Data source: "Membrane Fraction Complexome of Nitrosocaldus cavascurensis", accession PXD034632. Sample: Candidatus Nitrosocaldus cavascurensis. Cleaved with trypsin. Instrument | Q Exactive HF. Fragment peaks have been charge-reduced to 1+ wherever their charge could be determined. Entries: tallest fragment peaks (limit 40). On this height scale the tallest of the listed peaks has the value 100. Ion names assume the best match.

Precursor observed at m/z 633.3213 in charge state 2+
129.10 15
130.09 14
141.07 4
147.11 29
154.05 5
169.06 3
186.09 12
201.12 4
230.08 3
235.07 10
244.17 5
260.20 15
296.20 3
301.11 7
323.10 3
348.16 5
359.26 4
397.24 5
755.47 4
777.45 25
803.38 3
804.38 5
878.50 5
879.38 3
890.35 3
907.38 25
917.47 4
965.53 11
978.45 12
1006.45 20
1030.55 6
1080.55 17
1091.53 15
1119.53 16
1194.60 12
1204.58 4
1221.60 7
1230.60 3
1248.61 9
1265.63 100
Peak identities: no ion series assigned
Peptide matches: unassigned
Observed mass: 1264.628 Da